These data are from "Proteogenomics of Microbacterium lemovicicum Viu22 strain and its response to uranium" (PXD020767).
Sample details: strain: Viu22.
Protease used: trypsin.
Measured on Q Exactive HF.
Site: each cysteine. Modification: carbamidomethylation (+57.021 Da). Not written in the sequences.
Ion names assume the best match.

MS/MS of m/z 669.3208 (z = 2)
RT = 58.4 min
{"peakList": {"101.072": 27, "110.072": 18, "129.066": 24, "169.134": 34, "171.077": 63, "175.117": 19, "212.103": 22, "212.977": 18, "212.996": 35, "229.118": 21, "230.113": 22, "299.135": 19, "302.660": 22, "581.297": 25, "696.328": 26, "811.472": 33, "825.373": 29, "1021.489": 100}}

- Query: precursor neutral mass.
  Using (m/z − 1.00728) × 2, the mass is 1336.627 Da.

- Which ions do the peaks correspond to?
  175.117 y1 +R; 581.297 y5; 696.328 y6 +D; 825.373 y7 +E; 1021.489 y9 +PV; 129.066 b2 +GA; 230.113 b3 +T; 212.103 b3-H2O; 299.135 b4-H2O; 101.072 a2; 229.118 int. VE

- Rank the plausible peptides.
  1. GATSPVEDFTTGR: 99%

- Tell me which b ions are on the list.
  b2 and b3.

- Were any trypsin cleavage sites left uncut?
  Zero missed sites.

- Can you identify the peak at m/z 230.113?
  That peak, m/z 230.113, is b3: the first 3 residues (GAT), charge 1+.

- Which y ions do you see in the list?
  y1, y5, y6, y7 and y9.